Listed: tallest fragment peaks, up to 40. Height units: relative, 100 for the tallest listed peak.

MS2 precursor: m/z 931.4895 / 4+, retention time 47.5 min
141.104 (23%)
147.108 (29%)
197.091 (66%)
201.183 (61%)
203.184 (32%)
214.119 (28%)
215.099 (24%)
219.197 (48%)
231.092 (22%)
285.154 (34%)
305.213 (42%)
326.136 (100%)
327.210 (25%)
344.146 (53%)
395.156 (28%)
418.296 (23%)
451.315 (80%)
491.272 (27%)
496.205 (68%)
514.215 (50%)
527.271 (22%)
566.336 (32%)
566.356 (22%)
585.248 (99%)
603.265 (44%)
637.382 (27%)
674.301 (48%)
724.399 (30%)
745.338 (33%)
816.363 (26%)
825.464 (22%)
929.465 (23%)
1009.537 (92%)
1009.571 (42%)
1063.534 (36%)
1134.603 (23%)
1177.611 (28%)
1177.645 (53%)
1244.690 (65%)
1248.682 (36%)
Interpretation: [+42.0106]-ATESTAAAAIAAELVSADK[+304.2054]IEDAPAPSTSADK[+304.2054]
Est. probability: 90%
Formula: C145[13C]14H264N40[15N]2O59; Precursor error: -1.9 ppm; Bonds covered: 14 of 31; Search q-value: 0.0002; Protein match: Nuclear autoantigenic sperm protein (Nasp, Q99MD9); Organism: Mus musculus
Fragment matches: b2-H2O (197.091), int(AAA) (214.119), b2 (215.099), int(AAAA) (285.154), cleaved tag (305.213), b3-H2O (326.136), b3 (344.146), y1 (451.315), b5-H2O (514.215), y2 (566.336), b6-H2O (585.248), b6 (603.265), y3 (637.382), b7 (674.301), b8 (745.338), b9 (816.363), y5 (825.464), b10 (929.465), y7 (1009.537), y9 (1177.645), y10 (1248.682)

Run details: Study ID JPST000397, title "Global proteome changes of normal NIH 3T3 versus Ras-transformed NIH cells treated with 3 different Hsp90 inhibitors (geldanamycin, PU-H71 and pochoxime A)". The sample was sourced from Mus musculus. Conditions of this sample: material: cultured fibroblast cells; time: 24 h treatment; medium: DMEM with 10% fetal bovine serum; mixed in run: normal NIH-3T3 and Ras-transformed NIH-3T3 cells treated with vehicle (DMSO), geldanamycin, PU-H71 or pochoxime A. Enzyme: trypsin. Mass spectrometer used: TripleTOF 5600.